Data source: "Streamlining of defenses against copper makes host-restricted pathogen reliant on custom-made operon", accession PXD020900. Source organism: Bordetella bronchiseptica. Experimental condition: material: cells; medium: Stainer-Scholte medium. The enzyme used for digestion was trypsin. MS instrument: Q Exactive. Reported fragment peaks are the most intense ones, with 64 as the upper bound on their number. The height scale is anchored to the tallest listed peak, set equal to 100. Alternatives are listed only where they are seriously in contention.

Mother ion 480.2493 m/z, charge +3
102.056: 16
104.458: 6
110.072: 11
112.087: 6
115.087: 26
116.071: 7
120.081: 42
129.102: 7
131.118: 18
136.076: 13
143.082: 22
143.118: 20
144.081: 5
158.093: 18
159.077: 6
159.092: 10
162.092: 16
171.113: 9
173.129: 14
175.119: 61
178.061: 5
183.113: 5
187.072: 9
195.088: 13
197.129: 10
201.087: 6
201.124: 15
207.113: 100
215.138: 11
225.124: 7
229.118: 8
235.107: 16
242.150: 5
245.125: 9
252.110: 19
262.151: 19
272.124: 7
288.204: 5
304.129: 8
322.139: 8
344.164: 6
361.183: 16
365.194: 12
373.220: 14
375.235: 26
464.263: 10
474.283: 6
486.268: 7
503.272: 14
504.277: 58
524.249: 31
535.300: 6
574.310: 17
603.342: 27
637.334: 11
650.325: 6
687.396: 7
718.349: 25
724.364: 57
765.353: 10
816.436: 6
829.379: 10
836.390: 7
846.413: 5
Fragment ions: {"y1": 175.12, "y2": 262.15, "y3": 375.24, "y4": 504.28, "y5": 603.34, "b2": 195.09, "b3": 252.11, "b4": 365.19, "b5": 464.26, "b6": 535.30, "b7": 650.33, "b8": 765.35, "b9": 836.39, "y1-NH3": 158.09, "y2-NH3": 245.13, "y4-H2O": 486.27, "imm. E": 102.06, "imm. H": 110.07, "imm. R-NH3": 112.09}
Top candidate: GHGLVADDAVELSR 0.99
Modifications: none
Formula: C60H99N19O22
Mass error: +3.4 ppm
Bonds covered: 12 of 13
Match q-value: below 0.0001
Protein match: HPr kinase/phosphorylase (hprK, Q7U381)
Position in protein: 170-183
Observed mass: 1437.726 Da
Residues whose order the peaks leave open: G1-H2
Another precursor seems to contribute: SFSLYGER (2+), giving b2 235.11, b3 322.14, y3 361.18, y4 524.25, y5 637.33, y6 724.36